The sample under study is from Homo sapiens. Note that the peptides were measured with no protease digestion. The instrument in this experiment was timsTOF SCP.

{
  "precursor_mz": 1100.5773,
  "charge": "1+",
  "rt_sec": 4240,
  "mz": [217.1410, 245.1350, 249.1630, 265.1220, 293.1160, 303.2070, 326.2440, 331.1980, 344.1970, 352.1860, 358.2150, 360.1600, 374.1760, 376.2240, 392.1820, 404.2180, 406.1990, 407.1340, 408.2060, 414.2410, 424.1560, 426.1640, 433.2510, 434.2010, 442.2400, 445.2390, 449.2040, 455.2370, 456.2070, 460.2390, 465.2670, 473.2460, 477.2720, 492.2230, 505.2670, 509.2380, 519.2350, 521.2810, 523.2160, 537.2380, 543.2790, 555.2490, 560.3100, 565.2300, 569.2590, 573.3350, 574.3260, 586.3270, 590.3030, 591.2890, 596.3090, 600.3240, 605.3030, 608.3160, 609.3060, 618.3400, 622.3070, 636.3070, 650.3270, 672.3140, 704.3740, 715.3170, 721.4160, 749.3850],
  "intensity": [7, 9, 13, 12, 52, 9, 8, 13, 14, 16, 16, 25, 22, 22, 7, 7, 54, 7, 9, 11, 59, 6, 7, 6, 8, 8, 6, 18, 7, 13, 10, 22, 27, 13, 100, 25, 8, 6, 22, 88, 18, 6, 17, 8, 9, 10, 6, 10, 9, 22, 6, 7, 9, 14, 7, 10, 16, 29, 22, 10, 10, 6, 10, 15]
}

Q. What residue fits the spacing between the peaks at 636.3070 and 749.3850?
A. They sit 113.0780 apart, and that matches leucine or isoleucine (L/I) (residue mass 113.0841).

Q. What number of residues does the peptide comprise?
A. Peptide length = 9 residues.

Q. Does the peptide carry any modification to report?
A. No.

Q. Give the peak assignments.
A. y3 +YGL (352.1860) | y4 +L (465.2670) | y5 +M (596.3090) | b3 +VLY (376.2240) | b4 +E (505.2670) | b5 +M (636.3070) | b6 +L (749.3850) | a4 (477.2720) | a5 (608.3160)

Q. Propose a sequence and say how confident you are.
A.
  VLYEMLYGL | 99%

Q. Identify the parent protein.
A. Serine/threonine-protein kinase Sgk1 (SGK1, O00141), residues 286 to 294; the same sequence is also encoded elsewhere (other genes: 1).

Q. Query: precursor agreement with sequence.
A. The error is +7.0 ppm, given a calculated m/z of 1100.5696.

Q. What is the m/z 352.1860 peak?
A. The signal at m/z 352.1860 is annotated y3: the last 3 residues (YGL), charge 1+.